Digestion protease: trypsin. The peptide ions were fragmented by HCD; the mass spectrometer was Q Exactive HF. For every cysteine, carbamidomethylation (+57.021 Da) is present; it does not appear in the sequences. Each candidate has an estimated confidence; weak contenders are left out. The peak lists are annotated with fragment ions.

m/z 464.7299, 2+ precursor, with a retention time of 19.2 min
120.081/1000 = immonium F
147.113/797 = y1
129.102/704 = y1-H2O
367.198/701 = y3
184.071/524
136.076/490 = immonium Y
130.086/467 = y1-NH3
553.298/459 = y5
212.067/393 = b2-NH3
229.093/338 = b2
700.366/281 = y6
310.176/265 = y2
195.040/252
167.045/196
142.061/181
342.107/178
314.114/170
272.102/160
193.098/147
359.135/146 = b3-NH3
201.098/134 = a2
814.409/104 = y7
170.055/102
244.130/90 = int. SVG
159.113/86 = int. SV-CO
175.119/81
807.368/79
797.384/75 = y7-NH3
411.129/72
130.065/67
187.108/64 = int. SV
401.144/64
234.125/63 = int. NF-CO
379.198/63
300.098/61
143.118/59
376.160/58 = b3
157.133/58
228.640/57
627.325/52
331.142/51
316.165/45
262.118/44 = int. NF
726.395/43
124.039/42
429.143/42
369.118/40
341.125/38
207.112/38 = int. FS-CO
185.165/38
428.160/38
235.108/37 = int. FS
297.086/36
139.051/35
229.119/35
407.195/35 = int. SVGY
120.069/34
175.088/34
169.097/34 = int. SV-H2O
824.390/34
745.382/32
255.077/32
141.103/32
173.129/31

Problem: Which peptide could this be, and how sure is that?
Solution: NNFSVGYK (99%)

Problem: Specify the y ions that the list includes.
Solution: y1, y2, y3, y5, y6 and y7.

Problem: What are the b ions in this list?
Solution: b2 and b3.